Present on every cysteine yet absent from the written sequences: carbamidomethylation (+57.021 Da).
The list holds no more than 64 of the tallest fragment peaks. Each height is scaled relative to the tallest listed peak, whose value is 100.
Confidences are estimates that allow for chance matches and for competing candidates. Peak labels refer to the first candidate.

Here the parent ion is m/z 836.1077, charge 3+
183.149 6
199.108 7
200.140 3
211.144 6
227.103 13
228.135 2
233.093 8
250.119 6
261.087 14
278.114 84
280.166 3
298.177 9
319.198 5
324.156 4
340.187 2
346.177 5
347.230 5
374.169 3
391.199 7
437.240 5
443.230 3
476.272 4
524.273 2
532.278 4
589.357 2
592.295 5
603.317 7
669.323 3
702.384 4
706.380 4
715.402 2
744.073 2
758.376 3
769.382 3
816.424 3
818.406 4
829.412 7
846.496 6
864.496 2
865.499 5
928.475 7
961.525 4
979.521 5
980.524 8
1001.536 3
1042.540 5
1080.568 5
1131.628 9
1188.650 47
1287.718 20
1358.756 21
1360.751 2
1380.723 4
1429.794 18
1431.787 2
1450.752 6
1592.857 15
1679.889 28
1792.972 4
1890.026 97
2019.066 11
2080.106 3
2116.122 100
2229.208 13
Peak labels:
347.230,y3
476.272,y4
589.357,y5
846.496,y7
961.525,y8
1131.628,y10
1188.650,y11
1287.718,y12
1358.756,y13
1429.794,y14
715.402,y14^2
1592.857,y15
1679.889,y16
1792.972,y17
1890.026,y18
2019.066,y19
2116.122,y20
2229.208,y21
278.114,b2
391.199,b3
261.087,b2-NH3
374.169,b3-NH3
250.119,a2
183.149,internal LP-CO
199.108,internal PE-CO
200.140,internal NL-CO
211.144,internal LP
227.103,internal PE
228.135,internal NL
280.166,internal PLS-H2O
298.177,internal PLS
324.156,internal PEP
340.187,internal LPE
437.240,internal LPEP
524.273,internal PEPLS
532.278,internal PLSYA
603.317,internal PLSYAA
Proposed peptide: YNLPEPLSYAAVGGLDKEIESLK (almost certain)
Monoisotopic mass: 2505.3003 Da
Mass error: +0.4 ppm
Share of listed intensity explained: 84%
Bond coverage: 17 of 22
Protein: ATPase family gene 2 protein (AFG2, P32794)
Neutral mass: 2505.301 Da
Residues whose order the peaks leave open: Y1-N2, G14-L15, K17-E18, S21-K23

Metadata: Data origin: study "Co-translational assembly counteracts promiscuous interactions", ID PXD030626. Taxonomy: Saccharomyces cerevisiae. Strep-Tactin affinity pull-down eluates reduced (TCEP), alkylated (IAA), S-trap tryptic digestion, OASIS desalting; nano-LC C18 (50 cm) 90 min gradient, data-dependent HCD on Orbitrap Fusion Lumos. Sample conditions: material: affinity pull-down eluate. The enzyme used for digestion was trypsin. Data were collected on Orbitrap Fusion Lumos. Multiply charged fragments may be listed at their singly charged m/z, since the data were charge-deconvoluted.